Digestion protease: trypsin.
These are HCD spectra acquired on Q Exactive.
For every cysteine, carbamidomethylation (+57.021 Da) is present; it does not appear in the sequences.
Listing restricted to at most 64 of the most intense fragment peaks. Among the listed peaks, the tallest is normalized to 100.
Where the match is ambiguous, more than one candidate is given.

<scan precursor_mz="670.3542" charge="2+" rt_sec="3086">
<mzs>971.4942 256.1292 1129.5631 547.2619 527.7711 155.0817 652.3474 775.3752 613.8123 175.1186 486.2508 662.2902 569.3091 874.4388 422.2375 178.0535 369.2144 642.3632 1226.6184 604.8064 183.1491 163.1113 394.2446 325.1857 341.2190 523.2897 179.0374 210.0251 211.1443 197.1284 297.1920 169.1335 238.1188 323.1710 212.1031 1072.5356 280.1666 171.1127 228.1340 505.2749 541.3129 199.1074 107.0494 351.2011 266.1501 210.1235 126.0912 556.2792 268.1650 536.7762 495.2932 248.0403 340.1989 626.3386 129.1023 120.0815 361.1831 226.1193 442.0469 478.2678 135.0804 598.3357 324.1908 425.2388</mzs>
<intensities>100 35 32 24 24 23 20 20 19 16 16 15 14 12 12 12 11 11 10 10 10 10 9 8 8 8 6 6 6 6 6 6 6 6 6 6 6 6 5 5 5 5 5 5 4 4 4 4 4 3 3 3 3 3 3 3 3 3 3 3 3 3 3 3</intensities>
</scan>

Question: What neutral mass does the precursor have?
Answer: Evaluating 2 × (m/z − 1.00728) gives 1338.694 Da.

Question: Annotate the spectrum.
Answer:
m/z 175.1186: y1 +R
m/z 361.1831: y3 +AD
m/z 547.2619: y4 +W
m/z 662.2902: y5 +D
m/z 775.3752: y6 +I
m/z 874.4388: y7 +V
m/z 971.4942: y8 +P
m/z 486.2508: y8²⁺
m/z 1072.5356: y9 +T
m/z 536.7762: y9²⁺
m/z 1129.5631: y10 +G
m/z 1226.6184: y11 +P
m/z 613.8123: y11²⁺
m/z 211.1443: b2 +IP
m/z 268.1650: b3 +G
m/z 369.2144: b4 +T
m/z 527.7711: y9-H2O²⁺
m/z 556.2792: y10-H2O²⁺
m/z 604.8064: y11-H2O²⁺
m/z 351.2011: b4-H2O
m/z 183.1491: a2
m/z 341.2190: a4
m/z 155.0817: int(PG)
m/z 169.1335: int(PV-CO)
m/z 171.1127: int(TP-CO)
m/z 197.1284: int(PV)
m/z 199.1074: int(TP)
m/z 238.1188: int(PGT-H2O)
m/z 256.1292: int(PGT)
m/z 425.2388: int(PVID)

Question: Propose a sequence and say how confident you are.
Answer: IPGTPVIDWADR
Confidence: secure
Not ruled out: none

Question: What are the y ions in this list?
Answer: y1, y3, y4, y5, y6, y7, y8, y9, y10 and y11.

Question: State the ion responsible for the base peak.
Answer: m/z 971.4942 is identified as y8, representing the last 8 residues (PVIDWADR), charge 1+.

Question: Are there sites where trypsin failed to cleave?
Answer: None.

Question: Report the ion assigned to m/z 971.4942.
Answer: m/z 971.4942: y8, the last 8 residues (PVIDWADR), charge 1+.